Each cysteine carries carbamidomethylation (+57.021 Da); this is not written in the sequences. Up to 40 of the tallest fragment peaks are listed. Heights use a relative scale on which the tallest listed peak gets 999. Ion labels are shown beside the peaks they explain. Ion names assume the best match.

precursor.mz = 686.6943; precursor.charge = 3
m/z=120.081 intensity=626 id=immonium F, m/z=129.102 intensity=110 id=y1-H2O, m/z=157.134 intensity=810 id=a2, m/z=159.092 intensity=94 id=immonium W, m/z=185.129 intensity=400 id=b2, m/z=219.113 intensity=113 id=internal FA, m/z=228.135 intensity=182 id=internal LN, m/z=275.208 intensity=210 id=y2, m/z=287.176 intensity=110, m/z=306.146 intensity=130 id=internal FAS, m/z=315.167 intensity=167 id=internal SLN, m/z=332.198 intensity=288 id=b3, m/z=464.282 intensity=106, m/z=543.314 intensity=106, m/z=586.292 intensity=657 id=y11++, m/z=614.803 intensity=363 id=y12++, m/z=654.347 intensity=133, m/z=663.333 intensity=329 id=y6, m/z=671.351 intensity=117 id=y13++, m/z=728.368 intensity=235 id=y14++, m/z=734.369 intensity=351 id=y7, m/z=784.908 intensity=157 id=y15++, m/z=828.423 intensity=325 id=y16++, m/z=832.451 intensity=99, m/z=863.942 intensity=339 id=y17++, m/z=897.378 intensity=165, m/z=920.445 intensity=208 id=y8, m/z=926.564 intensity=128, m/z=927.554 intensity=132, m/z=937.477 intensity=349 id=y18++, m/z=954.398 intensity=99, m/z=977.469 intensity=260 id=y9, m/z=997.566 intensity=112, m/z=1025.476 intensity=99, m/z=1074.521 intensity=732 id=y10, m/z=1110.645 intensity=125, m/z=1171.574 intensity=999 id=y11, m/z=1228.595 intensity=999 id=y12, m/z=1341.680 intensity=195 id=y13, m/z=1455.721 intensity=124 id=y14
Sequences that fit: {"ALFASLNLGPPGWAGSEDKK": 0.99}
PTMs: none
Elemental formula: C94H144N24O28
Bond coverage: 14 of 19
Protein match: Microtubule-binding protein (TGME49_249990, A0A125YQ73)
Protein positions: 439-458
Neutral mass: 2057.061 Da
Residues whose order the peaks leave open: A1-L2, G15-D18

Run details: The specimen is from Toxoplasma gondii ME49. Digestion of the proteins employed trypsin. Spectrometer: Orbitrap Eclipse.